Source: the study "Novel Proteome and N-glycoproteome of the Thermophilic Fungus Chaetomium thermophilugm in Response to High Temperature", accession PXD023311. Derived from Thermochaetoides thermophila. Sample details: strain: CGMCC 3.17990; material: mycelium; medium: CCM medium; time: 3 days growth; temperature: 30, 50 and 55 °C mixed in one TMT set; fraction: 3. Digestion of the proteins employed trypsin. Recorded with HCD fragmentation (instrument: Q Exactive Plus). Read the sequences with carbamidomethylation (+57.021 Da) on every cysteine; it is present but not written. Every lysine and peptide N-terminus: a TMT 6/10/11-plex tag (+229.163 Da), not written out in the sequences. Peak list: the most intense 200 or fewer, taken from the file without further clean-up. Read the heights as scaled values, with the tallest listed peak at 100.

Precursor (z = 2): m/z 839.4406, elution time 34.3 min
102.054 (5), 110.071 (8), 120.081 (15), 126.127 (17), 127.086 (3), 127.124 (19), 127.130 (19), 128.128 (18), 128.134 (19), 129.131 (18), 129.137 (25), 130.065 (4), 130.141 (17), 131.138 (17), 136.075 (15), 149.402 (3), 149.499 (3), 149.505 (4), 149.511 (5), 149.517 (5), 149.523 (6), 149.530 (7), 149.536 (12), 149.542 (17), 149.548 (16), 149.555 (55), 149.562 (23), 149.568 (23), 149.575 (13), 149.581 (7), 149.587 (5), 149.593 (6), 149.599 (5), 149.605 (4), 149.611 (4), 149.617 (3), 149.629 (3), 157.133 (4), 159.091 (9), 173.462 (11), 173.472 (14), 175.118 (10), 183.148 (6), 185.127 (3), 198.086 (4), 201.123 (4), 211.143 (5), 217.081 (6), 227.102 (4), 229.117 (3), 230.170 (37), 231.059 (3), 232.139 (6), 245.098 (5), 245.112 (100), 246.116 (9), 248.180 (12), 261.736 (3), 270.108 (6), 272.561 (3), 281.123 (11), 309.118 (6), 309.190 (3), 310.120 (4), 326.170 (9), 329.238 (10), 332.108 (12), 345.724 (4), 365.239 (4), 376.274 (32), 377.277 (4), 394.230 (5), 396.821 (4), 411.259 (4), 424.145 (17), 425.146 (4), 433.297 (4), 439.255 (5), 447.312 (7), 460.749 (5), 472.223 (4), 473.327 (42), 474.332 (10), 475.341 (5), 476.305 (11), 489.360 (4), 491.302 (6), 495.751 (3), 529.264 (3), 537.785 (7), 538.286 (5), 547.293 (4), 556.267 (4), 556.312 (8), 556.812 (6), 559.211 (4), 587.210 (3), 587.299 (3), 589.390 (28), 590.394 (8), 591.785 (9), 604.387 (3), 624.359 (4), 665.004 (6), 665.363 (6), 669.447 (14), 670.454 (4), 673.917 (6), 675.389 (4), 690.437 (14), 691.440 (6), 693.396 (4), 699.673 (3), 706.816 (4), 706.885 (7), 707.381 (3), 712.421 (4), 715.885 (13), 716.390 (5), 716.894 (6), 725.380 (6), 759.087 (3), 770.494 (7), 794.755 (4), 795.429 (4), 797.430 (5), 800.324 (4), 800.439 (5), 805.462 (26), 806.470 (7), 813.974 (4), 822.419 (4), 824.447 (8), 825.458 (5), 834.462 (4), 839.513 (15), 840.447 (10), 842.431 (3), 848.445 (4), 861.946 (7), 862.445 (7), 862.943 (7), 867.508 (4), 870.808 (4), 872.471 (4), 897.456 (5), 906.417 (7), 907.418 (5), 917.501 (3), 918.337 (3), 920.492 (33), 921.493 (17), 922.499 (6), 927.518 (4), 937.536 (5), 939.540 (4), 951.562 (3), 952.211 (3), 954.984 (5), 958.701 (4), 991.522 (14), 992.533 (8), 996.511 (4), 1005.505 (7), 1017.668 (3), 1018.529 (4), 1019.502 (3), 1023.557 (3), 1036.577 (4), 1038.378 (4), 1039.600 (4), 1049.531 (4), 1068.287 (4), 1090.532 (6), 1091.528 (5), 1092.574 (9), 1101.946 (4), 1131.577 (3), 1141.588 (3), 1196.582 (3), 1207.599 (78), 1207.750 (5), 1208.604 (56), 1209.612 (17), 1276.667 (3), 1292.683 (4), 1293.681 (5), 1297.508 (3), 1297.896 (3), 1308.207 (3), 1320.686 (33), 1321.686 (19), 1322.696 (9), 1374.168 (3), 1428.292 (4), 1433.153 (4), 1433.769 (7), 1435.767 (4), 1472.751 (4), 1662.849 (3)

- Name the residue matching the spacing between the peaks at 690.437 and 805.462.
  That is a gap of 115.025, so it matches aspartate (D) (residue mass 115.027).

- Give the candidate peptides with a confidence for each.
  VFITDDATDLIPE
Probability correct: 99%

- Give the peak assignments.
  102.054 Imm-E, 120.081 Imm-F, 126.127 tag reporter, 127.124 tag reporter, 127.130 tag reporter, 128.128 tag reporter, 128.134 tag reporter, 129.131 tag reporter, 129.137 tag reporter, 130.141 tag reporter, 131.138 tag reporter, 227.102 y2-18, 230.170 cleaved tag, 245.112 y2, 246.116 y2 isotope, 329.238 b1, 332.108 internal TDD, 439.255 internal DLIP, 476.305 b2, 589.390 b3, 590.394 b3 isotope, 690.437 b4, 691.440 b4 isotope, 805.462 b5, 806.470 b5 isotope, 920.492 b6, 921.493 b6 isotope, 922.499 b6 2nd isotope, 991.522 b7, 992.533 b7 isotope, 1092.574 b8, 1207.599 b9, 1208.604 b9 isotope, 1209.612 b9 2nd isotope, 1292.683 a10, 1293.681 a10 isotope, 1320.686 b10, 1321.686 b10 isotope, 1322.696 b10 2nd isotope, 1433.769 b11